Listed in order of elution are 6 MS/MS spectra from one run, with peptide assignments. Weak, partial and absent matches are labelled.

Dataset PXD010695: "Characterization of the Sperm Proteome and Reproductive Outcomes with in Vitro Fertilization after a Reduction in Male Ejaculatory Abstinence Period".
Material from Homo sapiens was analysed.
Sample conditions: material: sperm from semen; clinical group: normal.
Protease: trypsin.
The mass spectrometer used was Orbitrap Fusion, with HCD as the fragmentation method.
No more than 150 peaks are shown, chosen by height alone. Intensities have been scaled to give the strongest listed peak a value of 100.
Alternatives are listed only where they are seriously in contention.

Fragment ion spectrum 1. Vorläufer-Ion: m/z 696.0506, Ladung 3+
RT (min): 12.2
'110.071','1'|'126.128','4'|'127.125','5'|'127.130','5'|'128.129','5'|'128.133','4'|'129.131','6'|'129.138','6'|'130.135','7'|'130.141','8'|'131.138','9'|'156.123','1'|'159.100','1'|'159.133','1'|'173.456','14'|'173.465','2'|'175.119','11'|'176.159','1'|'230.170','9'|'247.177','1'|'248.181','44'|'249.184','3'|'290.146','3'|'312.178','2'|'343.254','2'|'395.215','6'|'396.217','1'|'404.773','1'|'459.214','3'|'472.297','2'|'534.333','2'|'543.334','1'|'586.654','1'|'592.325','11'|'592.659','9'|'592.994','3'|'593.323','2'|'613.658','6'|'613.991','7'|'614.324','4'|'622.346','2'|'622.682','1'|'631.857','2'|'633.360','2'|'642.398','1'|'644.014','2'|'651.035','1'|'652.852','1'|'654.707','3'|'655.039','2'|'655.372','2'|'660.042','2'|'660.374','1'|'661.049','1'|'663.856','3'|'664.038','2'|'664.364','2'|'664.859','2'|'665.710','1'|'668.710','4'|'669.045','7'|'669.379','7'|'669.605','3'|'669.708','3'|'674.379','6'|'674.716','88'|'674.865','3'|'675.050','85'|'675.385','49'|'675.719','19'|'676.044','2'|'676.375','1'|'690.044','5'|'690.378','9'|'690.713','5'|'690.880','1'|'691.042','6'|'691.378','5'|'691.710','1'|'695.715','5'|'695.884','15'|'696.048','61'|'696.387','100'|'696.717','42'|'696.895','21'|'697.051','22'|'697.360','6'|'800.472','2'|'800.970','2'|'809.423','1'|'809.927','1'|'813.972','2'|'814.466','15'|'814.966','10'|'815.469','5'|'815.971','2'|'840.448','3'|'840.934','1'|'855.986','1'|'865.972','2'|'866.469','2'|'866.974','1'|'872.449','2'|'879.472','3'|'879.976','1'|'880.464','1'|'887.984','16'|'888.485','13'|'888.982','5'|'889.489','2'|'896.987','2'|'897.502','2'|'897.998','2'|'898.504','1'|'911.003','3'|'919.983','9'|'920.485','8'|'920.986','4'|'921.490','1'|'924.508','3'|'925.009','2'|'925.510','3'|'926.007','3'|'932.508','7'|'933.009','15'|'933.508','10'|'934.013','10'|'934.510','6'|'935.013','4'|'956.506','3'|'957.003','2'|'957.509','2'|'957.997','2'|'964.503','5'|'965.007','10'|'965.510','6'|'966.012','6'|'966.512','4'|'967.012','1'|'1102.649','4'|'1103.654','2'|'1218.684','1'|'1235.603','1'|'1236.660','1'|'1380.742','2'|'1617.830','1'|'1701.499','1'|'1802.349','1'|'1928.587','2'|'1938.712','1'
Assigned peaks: none
Leading candidate: no peptide assigned
Measured neutral mass: 2085.130 Da

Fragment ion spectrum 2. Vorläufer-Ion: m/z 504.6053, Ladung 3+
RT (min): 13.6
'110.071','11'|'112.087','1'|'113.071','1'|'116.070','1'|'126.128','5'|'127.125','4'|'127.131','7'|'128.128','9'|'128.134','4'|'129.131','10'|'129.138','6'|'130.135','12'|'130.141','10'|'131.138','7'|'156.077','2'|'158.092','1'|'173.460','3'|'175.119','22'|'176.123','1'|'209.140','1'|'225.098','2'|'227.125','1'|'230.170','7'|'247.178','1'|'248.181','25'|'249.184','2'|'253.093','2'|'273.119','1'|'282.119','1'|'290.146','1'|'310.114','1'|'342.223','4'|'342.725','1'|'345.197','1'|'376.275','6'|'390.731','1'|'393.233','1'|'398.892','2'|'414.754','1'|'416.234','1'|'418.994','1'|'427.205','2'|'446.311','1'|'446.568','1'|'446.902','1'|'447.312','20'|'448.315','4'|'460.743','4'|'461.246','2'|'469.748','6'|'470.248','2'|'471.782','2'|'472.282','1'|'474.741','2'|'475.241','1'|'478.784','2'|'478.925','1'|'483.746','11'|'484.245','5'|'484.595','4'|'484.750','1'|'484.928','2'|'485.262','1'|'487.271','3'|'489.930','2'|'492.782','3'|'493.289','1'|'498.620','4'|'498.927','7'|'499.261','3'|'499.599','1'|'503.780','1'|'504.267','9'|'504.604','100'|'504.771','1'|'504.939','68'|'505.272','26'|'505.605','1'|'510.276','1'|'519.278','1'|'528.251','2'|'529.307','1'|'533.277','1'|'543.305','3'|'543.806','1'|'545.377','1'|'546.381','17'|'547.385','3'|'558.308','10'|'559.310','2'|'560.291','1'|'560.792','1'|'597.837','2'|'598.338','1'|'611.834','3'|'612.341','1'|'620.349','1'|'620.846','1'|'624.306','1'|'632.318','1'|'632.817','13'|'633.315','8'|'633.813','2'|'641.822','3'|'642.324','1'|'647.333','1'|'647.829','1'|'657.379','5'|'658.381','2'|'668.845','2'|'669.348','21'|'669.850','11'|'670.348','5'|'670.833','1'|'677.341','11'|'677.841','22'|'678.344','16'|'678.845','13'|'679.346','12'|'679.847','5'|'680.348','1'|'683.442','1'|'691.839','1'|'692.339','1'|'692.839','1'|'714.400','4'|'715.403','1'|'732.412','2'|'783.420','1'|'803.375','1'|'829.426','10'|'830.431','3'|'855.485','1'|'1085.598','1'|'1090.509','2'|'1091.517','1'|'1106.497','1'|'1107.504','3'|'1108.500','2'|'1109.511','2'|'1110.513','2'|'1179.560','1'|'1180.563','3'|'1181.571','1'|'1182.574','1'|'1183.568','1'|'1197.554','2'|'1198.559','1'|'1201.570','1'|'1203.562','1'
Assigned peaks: none
Leading candidate: unknown
Measured neutral mass: 1510.794 Da

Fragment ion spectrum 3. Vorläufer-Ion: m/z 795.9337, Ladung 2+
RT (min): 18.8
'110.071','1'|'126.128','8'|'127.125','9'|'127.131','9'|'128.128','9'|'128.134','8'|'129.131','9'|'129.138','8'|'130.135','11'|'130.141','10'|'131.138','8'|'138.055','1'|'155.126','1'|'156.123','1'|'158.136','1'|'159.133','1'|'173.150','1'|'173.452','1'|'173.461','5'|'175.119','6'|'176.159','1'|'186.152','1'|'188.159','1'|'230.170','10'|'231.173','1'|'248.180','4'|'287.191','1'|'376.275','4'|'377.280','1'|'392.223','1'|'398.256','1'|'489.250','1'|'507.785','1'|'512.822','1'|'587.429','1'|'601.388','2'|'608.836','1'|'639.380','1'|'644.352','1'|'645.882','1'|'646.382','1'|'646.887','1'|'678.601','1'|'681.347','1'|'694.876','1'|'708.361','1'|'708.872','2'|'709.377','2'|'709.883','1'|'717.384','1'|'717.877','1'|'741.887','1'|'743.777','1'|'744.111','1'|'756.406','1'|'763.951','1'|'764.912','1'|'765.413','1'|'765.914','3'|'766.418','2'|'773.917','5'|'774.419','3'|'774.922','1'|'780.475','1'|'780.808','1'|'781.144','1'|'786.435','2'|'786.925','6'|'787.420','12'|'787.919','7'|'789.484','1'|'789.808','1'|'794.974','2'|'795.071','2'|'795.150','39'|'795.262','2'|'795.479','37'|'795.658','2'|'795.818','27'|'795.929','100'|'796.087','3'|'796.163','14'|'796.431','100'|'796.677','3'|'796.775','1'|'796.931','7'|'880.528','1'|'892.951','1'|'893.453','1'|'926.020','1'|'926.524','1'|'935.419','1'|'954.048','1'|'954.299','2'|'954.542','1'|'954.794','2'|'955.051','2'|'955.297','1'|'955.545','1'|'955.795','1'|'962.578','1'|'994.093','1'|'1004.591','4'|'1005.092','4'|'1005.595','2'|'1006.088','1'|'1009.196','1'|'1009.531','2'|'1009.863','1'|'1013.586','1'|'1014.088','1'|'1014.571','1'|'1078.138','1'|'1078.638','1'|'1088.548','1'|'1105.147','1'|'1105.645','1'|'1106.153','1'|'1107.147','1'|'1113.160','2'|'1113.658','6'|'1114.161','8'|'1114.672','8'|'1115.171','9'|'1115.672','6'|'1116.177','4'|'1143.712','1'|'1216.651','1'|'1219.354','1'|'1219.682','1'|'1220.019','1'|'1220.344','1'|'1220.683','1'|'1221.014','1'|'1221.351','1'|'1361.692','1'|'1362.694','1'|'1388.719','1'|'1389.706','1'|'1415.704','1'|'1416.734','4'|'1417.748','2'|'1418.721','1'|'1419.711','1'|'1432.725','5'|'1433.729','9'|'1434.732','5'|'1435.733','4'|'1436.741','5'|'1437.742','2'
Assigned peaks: none
Leading candidate: unidentified
Measured neutral mass: 1589.853 Da

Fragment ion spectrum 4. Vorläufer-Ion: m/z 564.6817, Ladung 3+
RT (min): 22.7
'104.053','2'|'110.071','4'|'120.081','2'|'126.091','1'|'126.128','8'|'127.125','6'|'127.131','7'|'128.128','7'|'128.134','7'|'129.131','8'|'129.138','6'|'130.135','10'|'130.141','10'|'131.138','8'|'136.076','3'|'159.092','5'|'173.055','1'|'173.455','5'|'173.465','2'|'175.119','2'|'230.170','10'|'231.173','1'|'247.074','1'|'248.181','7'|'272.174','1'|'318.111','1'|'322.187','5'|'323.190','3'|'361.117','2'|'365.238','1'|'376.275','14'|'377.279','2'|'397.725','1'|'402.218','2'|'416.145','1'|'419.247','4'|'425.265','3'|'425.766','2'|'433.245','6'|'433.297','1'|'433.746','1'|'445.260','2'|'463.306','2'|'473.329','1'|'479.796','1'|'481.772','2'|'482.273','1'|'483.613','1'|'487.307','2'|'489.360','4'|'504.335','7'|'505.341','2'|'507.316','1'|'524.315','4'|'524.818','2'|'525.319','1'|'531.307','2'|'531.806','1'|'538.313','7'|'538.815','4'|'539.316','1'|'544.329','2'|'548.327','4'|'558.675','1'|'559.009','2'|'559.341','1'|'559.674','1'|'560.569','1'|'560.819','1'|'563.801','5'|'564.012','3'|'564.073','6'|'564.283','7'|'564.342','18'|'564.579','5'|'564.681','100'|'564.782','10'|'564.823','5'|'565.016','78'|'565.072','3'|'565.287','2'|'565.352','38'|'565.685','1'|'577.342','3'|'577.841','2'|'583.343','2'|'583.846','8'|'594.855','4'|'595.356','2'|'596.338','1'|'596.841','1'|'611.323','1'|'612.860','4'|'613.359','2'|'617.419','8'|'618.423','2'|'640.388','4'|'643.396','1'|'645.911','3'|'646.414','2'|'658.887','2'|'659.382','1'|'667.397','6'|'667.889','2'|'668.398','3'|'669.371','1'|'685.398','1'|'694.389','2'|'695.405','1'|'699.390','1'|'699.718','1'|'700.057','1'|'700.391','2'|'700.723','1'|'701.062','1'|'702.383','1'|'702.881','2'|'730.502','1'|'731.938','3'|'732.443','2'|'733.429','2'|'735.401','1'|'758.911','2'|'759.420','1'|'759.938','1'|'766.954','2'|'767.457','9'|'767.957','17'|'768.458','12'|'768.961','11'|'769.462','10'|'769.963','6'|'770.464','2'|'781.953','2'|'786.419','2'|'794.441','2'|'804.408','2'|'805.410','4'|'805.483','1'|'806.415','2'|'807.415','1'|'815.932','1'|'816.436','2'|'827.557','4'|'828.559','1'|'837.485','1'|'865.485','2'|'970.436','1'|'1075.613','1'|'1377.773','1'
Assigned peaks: none
Leading candidate: unknown
Measured neutral mass: 1691.023 Da

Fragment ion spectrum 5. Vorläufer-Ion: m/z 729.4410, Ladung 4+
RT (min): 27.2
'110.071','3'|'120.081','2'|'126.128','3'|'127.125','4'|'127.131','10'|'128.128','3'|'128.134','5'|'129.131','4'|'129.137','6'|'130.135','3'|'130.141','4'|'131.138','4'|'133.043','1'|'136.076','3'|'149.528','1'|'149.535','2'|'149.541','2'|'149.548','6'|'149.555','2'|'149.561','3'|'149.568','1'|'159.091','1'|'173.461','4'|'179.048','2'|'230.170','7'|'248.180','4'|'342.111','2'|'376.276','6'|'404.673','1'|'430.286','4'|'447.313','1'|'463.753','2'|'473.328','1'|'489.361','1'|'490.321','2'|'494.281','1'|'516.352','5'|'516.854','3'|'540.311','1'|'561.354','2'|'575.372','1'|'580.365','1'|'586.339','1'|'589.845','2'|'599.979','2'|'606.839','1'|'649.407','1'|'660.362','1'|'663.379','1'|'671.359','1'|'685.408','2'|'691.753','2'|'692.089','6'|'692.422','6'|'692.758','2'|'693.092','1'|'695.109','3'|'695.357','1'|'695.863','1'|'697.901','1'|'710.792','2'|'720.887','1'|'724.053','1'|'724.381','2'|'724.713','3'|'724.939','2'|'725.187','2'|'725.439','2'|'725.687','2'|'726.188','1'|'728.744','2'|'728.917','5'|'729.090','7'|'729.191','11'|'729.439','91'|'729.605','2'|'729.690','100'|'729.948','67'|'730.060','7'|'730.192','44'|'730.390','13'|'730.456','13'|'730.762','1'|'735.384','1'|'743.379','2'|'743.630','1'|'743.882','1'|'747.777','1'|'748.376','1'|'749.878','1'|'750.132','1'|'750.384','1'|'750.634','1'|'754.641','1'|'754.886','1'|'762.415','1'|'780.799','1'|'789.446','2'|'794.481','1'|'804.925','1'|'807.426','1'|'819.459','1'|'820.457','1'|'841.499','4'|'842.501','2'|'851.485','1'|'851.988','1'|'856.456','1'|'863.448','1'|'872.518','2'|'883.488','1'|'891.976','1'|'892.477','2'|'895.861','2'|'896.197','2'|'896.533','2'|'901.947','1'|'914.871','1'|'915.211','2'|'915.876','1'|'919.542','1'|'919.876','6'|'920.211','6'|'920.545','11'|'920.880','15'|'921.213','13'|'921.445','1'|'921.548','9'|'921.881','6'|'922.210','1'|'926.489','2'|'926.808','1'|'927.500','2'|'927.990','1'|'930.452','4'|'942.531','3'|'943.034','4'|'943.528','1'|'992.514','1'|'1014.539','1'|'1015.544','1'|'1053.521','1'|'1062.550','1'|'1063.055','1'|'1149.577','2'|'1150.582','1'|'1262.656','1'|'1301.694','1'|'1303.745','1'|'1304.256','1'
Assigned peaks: y1 +K[+229.1629] 376.276, y2 +A 447.313, y3 +Q 575.372, y5++ +K[+229.1629]V 516.352, y10++ 794.481, y12+++ +EK[+229.1629] 692.089, b6 841.499, b13++ 942.531, b14+++ +K[+229.1629] 747.777, b15+++ +V 780.799, y2-NH3 430.286, p-H2O++++ 724.939, p-NH3++++ 725.187, p++++ 729.439, DEK[+229.1629]Q internal 730.390, cleaved tag 230.170, tag reporter 126.128, tag reporter 127.125, tag reporter 127.131, tag reporter 128.128, tag reporter 128.134, tag reporter 129.131, tag reporter 129.137, tag reporter 130.135, tag reporter 130.141, tag reporter 131.138, y5++ isotope 516.854, y12+++ isotope 692.422, y12+++ 2nd isotope 692.758, y12+++ 3rd isotope 693.092, p-NH3++++ isotope 725.439, p-NH3++++ 2nd isotope 725.687, p++++ isotope 729.690, p++++ 2nd isotope 729.948, p++++ 3rd isotope 730.192, b6 isotope 842.501, b13++ isotope 943.034, b13++ 2nd isotope 943.528
Leading candidate: [+229.1629]-AQALLDEK[+229.1629]QAELDK[+229.1629]VQAK[+229.1629]
Reliability: possible, 40%
Measured neutral mass: 2913.735 Da

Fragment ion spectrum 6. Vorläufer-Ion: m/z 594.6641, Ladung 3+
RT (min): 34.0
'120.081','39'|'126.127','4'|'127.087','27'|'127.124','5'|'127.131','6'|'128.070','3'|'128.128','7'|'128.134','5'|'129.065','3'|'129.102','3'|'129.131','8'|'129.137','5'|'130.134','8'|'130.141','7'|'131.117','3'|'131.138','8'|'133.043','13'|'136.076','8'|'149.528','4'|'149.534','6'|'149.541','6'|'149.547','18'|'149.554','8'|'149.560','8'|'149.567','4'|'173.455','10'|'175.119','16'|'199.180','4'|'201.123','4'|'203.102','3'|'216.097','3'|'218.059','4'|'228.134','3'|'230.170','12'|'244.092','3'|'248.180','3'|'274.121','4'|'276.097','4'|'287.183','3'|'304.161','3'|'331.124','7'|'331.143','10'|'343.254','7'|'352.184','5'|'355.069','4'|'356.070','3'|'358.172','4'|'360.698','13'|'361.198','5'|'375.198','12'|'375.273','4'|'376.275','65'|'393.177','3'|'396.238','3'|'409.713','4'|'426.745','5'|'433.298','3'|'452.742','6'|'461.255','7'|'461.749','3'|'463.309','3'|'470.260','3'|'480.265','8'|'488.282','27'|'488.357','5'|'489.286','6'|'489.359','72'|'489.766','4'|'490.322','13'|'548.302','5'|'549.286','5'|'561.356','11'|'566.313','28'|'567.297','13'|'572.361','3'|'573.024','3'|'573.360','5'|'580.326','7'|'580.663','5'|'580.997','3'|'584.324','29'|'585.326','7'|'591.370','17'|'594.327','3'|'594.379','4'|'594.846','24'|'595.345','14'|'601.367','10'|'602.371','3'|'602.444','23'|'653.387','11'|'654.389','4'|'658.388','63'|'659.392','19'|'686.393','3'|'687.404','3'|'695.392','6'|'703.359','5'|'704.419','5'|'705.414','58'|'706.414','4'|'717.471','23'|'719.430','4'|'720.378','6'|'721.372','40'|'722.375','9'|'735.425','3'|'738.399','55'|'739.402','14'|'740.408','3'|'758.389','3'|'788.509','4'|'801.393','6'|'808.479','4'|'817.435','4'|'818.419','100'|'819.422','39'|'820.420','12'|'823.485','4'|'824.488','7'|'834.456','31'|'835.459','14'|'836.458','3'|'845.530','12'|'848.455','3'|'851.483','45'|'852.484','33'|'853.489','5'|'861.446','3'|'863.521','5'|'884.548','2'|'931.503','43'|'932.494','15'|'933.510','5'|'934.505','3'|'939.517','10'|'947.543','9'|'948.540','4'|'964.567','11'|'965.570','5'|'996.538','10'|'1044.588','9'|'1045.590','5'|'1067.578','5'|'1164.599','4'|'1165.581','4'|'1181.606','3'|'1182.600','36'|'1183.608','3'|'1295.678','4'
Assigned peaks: none
Leading candidate: unassigned
Measured neutral mass: 1780.970 Da